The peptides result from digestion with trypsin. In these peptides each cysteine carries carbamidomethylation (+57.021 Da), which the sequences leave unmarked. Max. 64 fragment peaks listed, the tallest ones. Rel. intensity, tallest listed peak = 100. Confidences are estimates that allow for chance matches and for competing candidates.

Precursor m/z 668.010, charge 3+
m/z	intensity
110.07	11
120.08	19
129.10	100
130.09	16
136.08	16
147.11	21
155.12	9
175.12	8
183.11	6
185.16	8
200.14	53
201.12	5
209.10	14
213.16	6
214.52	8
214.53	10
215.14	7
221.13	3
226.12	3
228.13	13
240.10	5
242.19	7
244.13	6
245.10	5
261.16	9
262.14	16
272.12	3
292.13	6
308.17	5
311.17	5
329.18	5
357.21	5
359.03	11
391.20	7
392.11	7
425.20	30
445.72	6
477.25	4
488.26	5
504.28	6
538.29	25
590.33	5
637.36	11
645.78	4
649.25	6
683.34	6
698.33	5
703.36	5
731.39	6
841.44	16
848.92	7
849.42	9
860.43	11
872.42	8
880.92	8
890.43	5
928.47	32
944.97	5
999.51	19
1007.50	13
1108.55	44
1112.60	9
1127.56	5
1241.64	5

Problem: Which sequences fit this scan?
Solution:
* IKDEM(+15.99)KELASGFVIYDK - 99%

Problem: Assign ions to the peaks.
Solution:
y1-H2O+ 129.10
y8+ 928.47
y3+ 425.20
y4+ 538.29
y1+ 147.11
y9+ 999.51
immonium F 120.08
y2+ 262.14
y7+ 841.44
immonium Y 136.08
y1-NH3+ 130.09
y5+ 637.36
y10+ 1112.60
y15-CH4SO++ M+1 849.42
y15++ 880.92
b7-H2O+ 872.42
b2+ 242.19
y15-CH4SO++ 848.92
int. SGFV 391.20
int. DEM(+15.99) 392.11
int. SGF 292.13
b7++ 445.72
y2-H2O+ 244.13
b12++ 683.34
y11+ 1241.64
b3+ 357.21
b7+ 890.43
y16++ 944.97
int. LASG 329.18

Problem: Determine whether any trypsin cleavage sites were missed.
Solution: 2, namely after K2 and K6.